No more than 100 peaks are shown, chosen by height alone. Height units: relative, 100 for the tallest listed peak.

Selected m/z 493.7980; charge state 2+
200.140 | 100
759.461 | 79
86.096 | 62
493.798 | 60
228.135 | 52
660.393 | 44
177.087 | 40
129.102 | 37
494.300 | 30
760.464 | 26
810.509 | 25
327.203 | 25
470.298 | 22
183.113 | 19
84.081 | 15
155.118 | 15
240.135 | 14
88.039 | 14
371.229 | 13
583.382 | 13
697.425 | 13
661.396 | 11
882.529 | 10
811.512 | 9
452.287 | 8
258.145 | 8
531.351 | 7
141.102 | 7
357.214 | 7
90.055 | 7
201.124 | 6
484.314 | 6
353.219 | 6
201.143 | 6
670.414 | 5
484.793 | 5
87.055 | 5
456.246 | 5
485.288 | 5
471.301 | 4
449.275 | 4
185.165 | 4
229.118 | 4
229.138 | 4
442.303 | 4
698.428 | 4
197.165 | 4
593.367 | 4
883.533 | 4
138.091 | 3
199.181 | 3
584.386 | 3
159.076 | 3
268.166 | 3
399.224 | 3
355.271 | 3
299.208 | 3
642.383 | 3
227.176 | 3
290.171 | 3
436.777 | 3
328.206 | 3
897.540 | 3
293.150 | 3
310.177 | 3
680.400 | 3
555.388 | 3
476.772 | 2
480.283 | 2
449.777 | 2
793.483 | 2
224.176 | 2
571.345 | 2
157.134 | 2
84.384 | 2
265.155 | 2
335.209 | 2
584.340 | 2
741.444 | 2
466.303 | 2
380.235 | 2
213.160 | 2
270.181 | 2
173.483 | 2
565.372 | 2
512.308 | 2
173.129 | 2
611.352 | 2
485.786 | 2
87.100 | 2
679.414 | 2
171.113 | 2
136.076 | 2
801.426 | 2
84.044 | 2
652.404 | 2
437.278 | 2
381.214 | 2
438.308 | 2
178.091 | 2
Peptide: NLVEKIISA
Estimated probability: 99%
Formula: C44H79N11O14
Precursor error: +0.7 ppm
Share of listed intensity explained: 82%
Bond coverage: 8 of 8
Measured neutral mass: 985.581 Da
Annotated peaks:
m/z 90.055: y_1
m/z 177.087: y_2
m/z 290.171: y_3
m/z 531.351: y_5
m/z 660.393: y_6
m/z 759.461: y_7
m/z 380.235: y_7++
m/z 436.777: y_8++
m/z 228.135: b_2
m/z 327.203: b_3
m/z 456.246: b_4
m/z 584.340: b_5
m/z 697.425: b_6
m/z 810.509: b_7
m/z 897.540: b_8
m/z 449.275: b_8++
m/z 159.076: y_2-H2O
m/z 642.383: y_6-H2O
m/z 741.444: y_7-H2O
m/z 371.229: y_7-H2O++
m/z 310.177: b_3-NH3
m/z 679.414: b_6-H2O
m/z 680.400: b_6-NH3
m/z 793.483: b_7-NH3
m/z 87.055: a_1
m/z 200.140: a_2
m/z 299.208: a_3
m/z 484.793: p-H2O++
m/z 485.288: p-NH3++
m/z 493.798: p++
m/z 173.129: internal IS-CO
m/z 183.113: internal IS-H2O
m/z 185.165: internal LV-CO
m/z 199.181: internal II-CO
m/z 201.124: internal IS
m/z 213.160: internal LV
m/z 227.176: internal II
m/z 229.118: internal VE
m/z 240.135: internal EK-H2O
m/z 258.145: internal EK
m/z 355.271: internal KII
m/z 357.214: internal VEK
m/z 442.303: internal KIIS
m/z 470.298: internal LVEK
m/z 484.314: internal EKII
m/z 84.044: imm(E-H2O)
m/z 84.081: imm(K-NH3)
m/z 86.096: imm(L/I)
m/z 87.100: imm(L/I) 13C
m/z 178.091: y_2 13C
m/z 201.143: a_2 13C
m/z 229.138: b_2 13C
m/z 328.206: b_3 13C
m/z 437.278: y_8++ 13C
m/z 449.777: b_8++ 13C
m/z 471.301: internal LVEK 13C
m/z 485.786: p-NH3++ 13C
m/z 494.300: p++ 13C
m/z 661.396: y_6 13C
m/z 698.428: b_6 13C
m/z 760.464: y_7 13C
m/z 811.512: b_7 13C

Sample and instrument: Taxonomy: Homo sapiens. These peptides were analyzed without prior protease digestion. Instrument and fragmentation method: Orbitrap Fusion, HCD.